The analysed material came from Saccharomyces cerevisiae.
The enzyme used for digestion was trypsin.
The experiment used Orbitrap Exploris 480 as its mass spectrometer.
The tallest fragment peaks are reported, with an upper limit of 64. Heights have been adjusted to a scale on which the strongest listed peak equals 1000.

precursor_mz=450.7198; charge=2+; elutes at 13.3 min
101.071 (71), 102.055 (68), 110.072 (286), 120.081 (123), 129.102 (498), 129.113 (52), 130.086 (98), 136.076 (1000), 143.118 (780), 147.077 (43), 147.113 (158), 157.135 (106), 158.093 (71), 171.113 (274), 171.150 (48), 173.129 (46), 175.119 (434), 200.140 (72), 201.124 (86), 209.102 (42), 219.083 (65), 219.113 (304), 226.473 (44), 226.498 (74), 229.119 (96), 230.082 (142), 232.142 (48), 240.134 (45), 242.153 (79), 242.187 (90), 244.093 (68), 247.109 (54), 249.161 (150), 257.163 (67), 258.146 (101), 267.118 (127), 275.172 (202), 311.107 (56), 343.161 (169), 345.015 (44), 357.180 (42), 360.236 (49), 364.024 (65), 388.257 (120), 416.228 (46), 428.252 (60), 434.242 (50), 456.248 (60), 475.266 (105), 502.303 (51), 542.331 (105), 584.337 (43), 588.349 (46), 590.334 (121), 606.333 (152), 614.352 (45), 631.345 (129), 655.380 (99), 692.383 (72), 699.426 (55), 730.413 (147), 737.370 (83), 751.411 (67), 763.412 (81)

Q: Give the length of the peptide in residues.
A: A total of 7 residues.

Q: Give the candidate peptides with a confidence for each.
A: YM[+15.9949]AMLQK, 0.95

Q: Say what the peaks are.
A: 101.07 Imm-Q | 129.10 y1-H2O | 130.09 y1-NH3 | 136.08 Imm-Y | 147.11 y1 | 247.11 b2-CH4SO | 257.16 y2-H2O | 258.15 y2-NH3 | 275.17 y2 | 311.11 b2 | 388.26 y3 | 590.33 y5 | 737.37 y6

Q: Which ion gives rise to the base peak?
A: You are looking at Imm-Y at m/z 136.076, which corresponds to the immonium ion of tyrosine.

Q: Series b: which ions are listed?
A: b2.

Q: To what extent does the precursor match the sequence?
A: The calculated m/z equals 450.7195; accordingly, the error equals +0.6 ppm.

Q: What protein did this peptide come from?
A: DNA replication licensing factor MCM7 (MCM7, P38132), residues 63 to 69.